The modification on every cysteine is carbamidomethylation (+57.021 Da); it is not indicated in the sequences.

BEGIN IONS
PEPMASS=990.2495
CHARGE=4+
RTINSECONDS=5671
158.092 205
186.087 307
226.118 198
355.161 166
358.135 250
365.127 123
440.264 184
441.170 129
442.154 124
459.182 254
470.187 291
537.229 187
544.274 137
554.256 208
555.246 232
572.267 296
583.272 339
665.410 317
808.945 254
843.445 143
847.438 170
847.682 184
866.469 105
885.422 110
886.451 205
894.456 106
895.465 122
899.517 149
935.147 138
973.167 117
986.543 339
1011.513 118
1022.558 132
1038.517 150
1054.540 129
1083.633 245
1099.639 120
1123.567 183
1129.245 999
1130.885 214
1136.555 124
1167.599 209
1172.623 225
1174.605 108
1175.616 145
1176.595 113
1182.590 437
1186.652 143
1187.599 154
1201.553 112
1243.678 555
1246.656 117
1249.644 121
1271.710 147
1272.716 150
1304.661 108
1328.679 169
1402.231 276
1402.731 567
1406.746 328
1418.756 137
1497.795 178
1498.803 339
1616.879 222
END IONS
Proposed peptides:
#1 NAGDTLPQEDLPLTKPEMFENPLYGSLSSFPKPAPR as its M+1 isotope [0.90]
PTMs: none | Monoisotopic mass: 3955.9666 Da | Explained intensity: 60% | Protein match: Phosphatidylinositol 3,4,5-trisphosphate 5-phosphatase 1 (INPP5D, Q92835) | Taxon: Homo sapiens | Precursor neutral mass: 3956.969 Da (M+1 peak) | Order not fixed by the main ion series: N1-A2, G3-D4, P7-L11, P12-K15, P16-N21, P22-L23, S29-F30, P31-K32, P33-R36
Ion assignments:
y4	440.26
y6	665.41
y8	899.52
y9	986.54
y10	1099.64
y11	1186.65
y12	1243.68
y13	1406.75
y15	1616.88
y15++	808.95
y21++	1182.59
y25++	1402.23
y25+++	935.15
y30+++	1129.25
b2	186.09
b4	358.14
b5	459.18
b6	572.27
b5-H2O	441.17
b5-NH3	442.15
b6-H2O	554.26
b6-NH3	555.25
a2	158.09
a6	544.27
int(PQ)	226.12
int(PQE)	355.16
int(PQED)	470.19
int(PQEDL)	583.27
y25++ iso1	1402.73

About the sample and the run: The analysed material came from Homo sapiens. Experimental condition: strain: NB4; material: cells; medium: RPMI-1640; method: label-free nanoLC-MS/MS, Q Exactive, Top10 HCD. The proteins were cleaved with trypsin. Fragmentation = HCD.